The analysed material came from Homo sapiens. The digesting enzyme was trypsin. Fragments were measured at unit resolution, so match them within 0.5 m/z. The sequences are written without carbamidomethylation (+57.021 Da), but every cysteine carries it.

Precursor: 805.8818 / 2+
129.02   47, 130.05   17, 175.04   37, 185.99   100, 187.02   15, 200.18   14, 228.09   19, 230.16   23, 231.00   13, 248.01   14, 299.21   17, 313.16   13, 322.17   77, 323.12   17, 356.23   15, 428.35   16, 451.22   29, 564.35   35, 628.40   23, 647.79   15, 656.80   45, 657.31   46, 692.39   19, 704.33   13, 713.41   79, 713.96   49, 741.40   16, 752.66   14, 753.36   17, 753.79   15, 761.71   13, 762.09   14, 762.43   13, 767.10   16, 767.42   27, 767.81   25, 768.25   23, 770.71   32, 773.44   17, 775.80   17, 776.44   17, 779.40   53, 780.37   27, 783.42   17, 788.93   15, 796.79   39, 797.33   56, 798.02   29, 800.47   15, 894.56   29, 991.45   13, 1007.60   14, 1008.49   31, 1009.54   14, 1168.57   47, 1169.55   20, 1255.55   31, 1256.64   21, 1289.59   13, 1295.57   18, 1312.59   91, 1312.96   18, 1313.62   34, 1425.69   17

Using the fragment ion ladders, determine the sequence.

Charge 2+ and m/z 805.8818 put the neutral mass of the precursor at 1609.749 Da.

y-ion series, C-terminus onward, starting at 19.018 (water plus a proton):
y1 175.04: +156.02 = R
y2 322.17: +147.13 = F
y3 451.22: +129.05 = E
y4 564.35: +113.13 = L/I
y5 692.39: +128.04 = K/Q
y6 779.40: +87.01 = S
y7 894.56: +115.16 = D
y8 1008.49: +113.93 = N
y9 1168.57: +160.08 = C(+57.02)
y10 1255.55: +86.98 = S
y11 1312.59: +57.04 = G
y12 1425.69: +113.10 = L/I
Intact peptide (MH+) less the final y ion: 185.07 = possibly A + N, or G + K/Q (order not shown)

Start at 1.007 (a proton) and follow the b series from the N-terminus:
b2 185.99: +184.98 = possibly A + N, or G + K/Q (order not shown)
b3 299.21: +113.22 = L/I
b4 356.23: +57.02 = G
b ion 1289.59: +933.36 = a gap that this step does not resolve
The whole peptide (MH+ - H2O) lies 303.16 above the last b ion, matching possibly F + R, or M(+15.99) + R (order not shown)

These steps get as far as [184.98 Da]LGSCNDS(K/Q)LEFR, leaving the gaps open. L = Leu or Ile.

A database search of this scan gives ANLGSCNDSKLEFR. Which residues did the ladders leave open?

184.98: AN, 185.080 by calculation
Calculated mass 1609.752 Da; observed 1609.749 Da.

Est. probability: 0.99
Assignments: 175.04 is y1 +R, 322.17 is y2 +F, 451.22 is y3 +E, 564.35 is y4 +L, 692.39 is y5 +K, 779.40 is y6 +S, 894.56 is y7 +D, 1008.49 is y8 +N, 1168.57 is y9 +C, 1255.55 is y10 +S, 628.40 is y10++, 1312.59 is y11 +G, 656.80 is y11++, 1425.69 is y12 +L, 713.41 is y12++, 770.71 is y13++ +N, 185.99 is b2 +AN, 299.21 is b3 +L, 356.23 is b4 +G, 1289.59 is b12, 762.43 is y6-NH3, 991.45 is y8-NH3, 1295.57 is y11-NH3, 647.79 is y11-H2O++, 704.33 is y12-H2O++, 797.33 is precursor-H2O++, 780.37 is y6 M+1, 1009.54 is y8 M+1, 1169.55 is y9 M+1, 1256.64 is y10 M+1